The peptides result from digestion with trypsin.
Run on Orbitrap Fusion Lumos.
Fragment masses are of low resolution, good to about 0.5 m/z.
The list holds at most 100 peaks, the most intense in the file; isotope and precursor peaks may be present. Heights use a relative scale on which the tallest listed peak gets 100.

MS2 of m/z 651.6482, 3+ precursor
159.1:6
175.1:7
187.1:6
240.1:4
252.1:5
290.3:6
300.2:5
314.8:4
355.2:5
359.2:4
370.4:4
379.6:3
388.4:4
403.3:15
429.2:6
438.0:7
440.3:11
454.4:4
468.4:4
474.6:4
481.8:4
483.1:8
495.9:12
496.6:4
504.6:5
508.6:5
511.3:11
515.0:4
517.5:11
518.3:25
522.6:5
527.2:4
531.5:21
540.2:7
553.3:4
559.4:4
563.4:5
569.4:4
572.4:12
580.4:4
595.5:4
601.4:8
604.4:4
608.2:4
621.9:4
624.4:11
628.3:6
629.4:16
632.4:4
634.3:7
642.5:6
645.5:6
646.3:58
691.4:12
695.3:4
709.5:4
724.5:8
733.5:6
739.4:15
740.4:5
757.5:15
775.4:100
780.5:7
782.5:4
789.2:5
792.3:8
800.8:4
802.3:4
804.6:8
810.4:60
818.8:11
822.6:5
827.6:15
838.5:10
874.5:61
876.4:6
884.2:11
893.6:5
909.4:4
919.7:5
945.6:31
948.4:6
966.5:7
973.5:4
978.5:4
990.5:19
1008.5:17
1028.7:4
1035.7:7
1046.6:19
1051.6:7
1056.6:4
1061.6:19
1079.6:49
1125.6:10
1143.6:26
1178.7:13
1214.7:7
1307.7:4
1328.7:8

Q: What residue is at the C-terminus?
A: R, arginine.

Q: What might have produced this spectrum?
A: DAISTHNAPTAVEQDLDR, firm

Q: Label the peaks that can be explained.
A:
| m/z | ion |
|---|---|
| 175.1 | y1 |
| 187.1 | b2 |
| 290.3 | y2 |
| 300.2 | b3 |
| 403.3 | y3 |
| 454.4 | b9^2 |
| 495.9 | b10-H2O^2 |
| 518.3 | y4 |
| 531.5 | b11-H2O^2 |
| 572.4 | y10^2 |
| 629.4 | y5-NH3 |
| 646.3 | y5 |
| 724.5 | y13-H2O^2 |
| 733.5 | y13^2 |
| 739.4 | b7 |
| 740.4 | b7 M+1 |
| 757.5 | y6-H2O |
| 775.4 | y6 |
| 810.4 | b8 |
| 827.6 | y15^2 |
| 874.5 | y7 |
| 884.2 | y16^2 |
| 919.7 | y17^2 |
| 945.6 | y8 |
| 990.5 | b10-H2O |
| 1008.5 | b10 |
| 1046.6 | y9 |
| 1061.6 | b11-H2O |
| 1079.6 | b11 |
| 1125.6 | y10-H2O |
| 1143.6 | y10 |
| 1178.7 | b12 |
| 1214.7 | y11 |
| 1307.7 | b13 |
| 1328.7 | y12 |